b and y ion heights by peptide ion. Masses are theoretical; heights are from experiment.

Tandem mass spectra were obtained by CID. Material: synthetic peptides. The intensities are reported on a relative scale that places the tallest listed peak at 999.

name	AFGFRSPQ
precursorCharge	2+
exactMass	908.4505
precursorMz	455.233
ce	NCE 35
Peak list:
147.076/20 "y1"
219.113/320 "b2"
244.129/50 "y2"
276.134/80 "b3"
331.161/50 "y3"
346.180/250 "y6++"
382.198/40 "b7++"
419.714/170 "y7++"
423.203/40 "b4"
487.262/120 "y4"
579.304/40 "b5"
634.331/100 "y5"
666.336/60 "b6"
691.352/999 "y6"

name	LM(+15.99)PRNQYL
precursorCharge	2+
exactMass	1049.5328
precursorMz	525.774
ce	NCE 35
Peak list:
261.127/180 "b2"
295.165/40 "y2"
378.695/40 "b6++"
395.714/70 "y6++"
460.226/270 "b7++"
469.232/70 "y7++"
514.281/70 "b4"
628.324/10 "b5"
693.368/10 "y5"
756.382/70 "b6"
790.421/999 "y6"
919.445/20 "b7"

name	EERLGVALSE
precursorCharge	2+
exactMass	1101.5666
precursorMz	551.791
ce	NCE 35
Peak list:
235.092/749 "y2"
259.092/10 "b2"
348.177/170 "y3"
378.206/20 "b7++"
415.194/70 "b3"
419.214/270 "y4"
422.748/20 "y8++"
434.748/110 "b8++"
478.264/440 "b9++"
487.269/20 "y9++"
518.282/80 "y5"
528.278/130 "b4"
575.304/60 "y6"
585.299/50 "b5"
684.367/320 "b6"
688.388/80 "y7"
755.405/280 "b7"
844.489/50 "y8"
868.489/999 "b8"
955.521/180 "b9"

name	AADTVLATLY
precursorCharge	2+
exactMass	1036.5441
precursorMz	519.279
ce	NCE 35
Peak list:
182.081/500 "y1"
258.108/30 "b3"
295.165/140 "y2"
359.156/80 "b4"
396.213/549 "y3"
458.225/410 "b5"
467.250/859 "y4"
571.309/999 "b6"
580.334/749 "y5"
642.346/789 "b7"
679.403/30 "y6"
743.393/170 "b8"
780.450/10 "y7"
856.477/579 "b9"
895.477/10 "y8"